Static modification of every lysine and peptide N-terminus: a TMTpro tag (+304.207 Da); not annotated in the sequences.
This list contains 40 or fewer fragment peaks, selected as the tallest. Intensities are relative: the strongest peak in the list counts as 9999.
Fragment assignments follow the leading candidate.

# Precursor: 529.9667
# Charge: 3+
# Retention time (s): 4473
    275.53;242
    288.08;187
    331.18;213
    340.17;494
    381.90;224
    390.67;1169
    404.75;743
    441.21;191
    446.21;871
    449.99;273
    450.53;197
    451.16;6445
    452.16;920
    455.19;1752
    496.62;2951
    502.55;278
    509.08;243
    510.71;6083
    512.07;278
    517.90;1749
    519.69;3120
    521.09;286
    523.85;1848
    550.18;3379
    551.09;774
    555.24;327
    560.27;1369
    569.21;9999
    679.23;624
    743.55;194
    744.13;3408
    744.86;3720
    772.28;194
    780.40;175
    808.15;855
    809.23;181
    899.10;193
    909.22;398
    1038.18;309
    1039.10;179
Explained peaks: 451.16 y1 +K, 550.18 y2 +V, 275.53 y2^2+, 679.23 y3 +E, 340.17 y3^2+, 390.67 y4^2+ +T, 512.07 y7^2+ +DGA, 808.15 b5, 404.75 b5^2+, 909.22 b6 +T, 455.19 b6^2+, 1038.18 b7 +E, 519.69 b7^2+, 569.21 b8^2+ +V, 510.71 b7-H2O^2+, 560.27 b8-H2O^2+, 446.21 b6-H2O^2+ or y6-NH3^2+, 523.85 p-H2O^3+, 452.16 y1 iso1, 551.09 y2 iso1, 809.23 b5 iso1, 1039.10 b7 iso1
Proposed sequence: LM(+15.99)DGATEVK (prob. 99%)
Molecular formula: C56[13C]14H120N12[15N]4O22S
Precursor mass error: -3.3 ppm
Explained intensity: 74%
Backbone bonds with an ion: 5 of 8

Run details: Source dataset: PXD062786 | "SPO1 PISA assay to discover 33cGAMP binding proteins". The sample under study is from Bacillus phage SPO1. Experimental condition: material: phage-infected cell lysate; extract: soluble protein after heat treatment (PISA); multiplexed conditions: buffer control, 3′3′-cGAMP 200 µM, 3′3′-cGG 200 µM; heat gradient 48–58 °C. The sample was digested using trypsin. These are CID spectra acquired on Orbitrap Eclipse. MS2 resolution: low (0.5 m/z tolerance).